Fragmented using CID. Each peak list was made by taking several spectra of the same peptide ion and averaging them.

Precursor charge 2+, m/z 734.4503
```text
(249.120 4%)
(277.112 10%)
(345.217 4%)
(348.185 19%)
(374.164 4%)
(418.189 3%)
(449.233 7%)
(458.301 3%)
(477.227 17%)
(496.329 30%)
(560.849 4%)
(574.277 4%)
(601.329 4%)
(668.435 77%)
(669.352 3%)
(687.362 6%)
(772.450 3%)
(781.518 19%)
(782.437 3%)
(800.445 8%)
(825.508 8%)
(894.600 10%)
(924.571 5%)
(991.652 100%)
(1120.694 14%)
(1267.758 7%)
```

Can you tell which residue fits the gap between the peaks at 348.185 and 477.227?
Taking the difference yields 129.042, in agreement with glutamate (E), residue mass 129.043.

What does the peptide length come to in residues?
13 residues.

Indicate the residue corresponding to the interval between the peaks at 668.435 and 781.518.
Observed difference: 113.083. Matching residue: leucine or isoleucine (L/I). Residue mass: 113.084.

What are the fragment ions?
345.22,y3
458.30,y4
668.44,y6
781.52,y7
894.60,y8
991.65,y9
496.33,y9^2
1120.69,y10
560.85,y10^2
1267.76,y11
348.19,b3
477.23,b4
574.28,b5
687.36,b6
800.45,b7
669.35,b6-H2O
782.44,b7-H2O
449.23,a4
772.45,a7
249.12,int(FE-CO)
277.11,int(FE)
374.16,int(FEP)

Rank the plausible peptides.
SIFEPLLPLIIGR
How sure: 0.99

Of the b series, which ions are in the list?
b3, b4, b5, b6 and b7.

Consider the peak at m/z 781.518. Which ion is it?
The peak at m/z 781.518 belongs to y7, i.e. the last 7 residues (LPLIIGR), charge 1+.

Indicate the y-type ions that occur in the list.
y3, y4, y6, y7, y8, y9, y10 and y11.